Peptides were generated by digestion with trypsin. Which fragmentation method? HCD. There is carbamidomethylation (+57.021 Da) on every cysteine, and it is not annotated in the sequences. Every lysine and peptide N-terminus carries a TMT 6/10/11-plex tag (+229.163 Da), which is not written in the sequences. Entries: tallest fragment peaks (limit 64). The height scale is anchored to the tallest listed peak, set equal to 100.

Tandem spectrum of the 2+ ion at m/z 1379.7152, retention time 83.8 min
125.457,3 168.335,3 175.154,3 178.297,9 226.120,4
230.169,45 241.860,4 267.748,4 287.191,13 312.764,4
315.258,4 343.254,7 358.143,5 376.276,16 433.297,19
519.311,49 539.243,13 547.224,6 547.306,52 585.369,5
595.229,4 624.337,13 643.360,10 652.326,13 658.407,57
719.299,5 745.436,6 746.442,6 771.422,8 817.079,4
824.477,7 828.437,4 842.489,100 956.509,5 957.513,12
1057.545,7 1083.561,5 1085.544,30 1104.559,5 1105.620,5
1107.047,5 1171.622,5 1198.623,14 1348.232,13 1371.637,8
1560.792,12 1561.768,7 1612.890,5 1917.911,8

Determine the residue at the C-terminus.
Lysine, i.e. K.

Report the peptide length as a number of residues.
21 amino acid residues.

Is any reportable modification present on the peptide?
No, none.

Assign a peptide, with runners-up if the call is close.
1. GPYPPSQEIPMEVFDPSPQGK (99%)

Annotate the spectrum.
226.12 → internal PQ
230.17 → intact tag
287.19 → b1
358.14 → internal PME
376.28 → y1
433.30 → y2
519.31 → a3
539.24 → internal PPSQE
547.31 → b3
652.33 → internal PPSQEI
658.41 → y4
745.44 → y5
824.48 → y6-H2O
828.44 → b6
842.49 → y6
956.51 → b7
957.51 → y7
1057.55 → a8
1085.54 → b8
1198.62 → b9
1560.79 → y12

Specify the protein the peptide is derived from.
Voltage-dependent L-type calcium channel subunit beta-1 (CACNB1, Q02641, Homo sapiens), residues 10 to 30 (other genes whose proteins hold it: 1).

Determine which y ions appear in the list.
y1, y2, y4, y5, y6, y7 and y12.